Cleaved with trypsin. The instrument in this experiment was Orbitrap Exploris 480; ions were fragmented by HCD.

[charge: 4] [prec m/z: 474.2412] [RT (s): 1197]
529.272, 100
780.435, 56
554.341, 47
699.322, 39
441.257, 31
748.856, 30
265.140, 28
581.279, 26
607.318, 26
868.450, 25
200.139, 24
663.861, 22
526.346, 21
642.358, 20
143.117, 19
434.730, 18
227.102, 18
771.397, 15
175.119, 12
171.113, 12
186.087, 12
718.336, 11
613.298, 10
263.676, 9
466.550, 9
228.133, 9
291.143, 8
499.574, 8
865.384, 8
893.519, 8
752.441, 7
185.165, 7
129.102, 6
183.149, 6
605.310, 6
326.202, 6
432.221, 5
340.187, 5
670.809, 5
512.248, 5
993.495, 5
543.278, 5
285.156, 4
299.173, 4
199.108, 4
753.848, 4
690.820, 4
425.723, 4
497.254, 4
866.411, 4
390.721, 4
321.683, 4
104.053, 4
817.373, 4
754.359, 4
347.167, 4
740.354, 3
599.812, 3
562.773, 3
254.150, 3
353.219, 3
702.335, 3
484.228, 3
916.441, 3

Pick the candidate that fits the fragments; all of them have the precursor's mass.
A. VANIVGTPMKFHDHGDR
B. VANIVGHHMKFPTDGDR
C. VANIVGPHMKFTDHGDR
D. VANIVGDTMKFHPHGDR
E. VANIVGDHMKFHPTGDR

VANIVGDTMKFHPHGDR, labeled D.

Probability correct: 99%
Peak labels:
699.322: y_12²⁺
748.856: y_13²⁺
581.279: y_5
143.117: a_2
175.119: y_1
171.113: b_2
718.336: y_6
613.298: y_10²⁺
466.550: y_12³⁺
291.143: y_5²⁺
499.574: y_13³⁺
670.809: y_11²⁺
993.495: y_8
285.156: b_3
299.173: int(ANI)
497.254: y_8²⁺
104.053: immonium M
347.167: y_3
562.773: y_9²⁺
484.228: y_4
Likely also present: VRGQIPELPQER (3+, m/z 474.60): y_3 432.221, b_4 441.257, y_4 529.272, b_5 554.341, y_5 642.358, y_6 771.397, b_7 780.435, y_7 868.450, b_8 893.519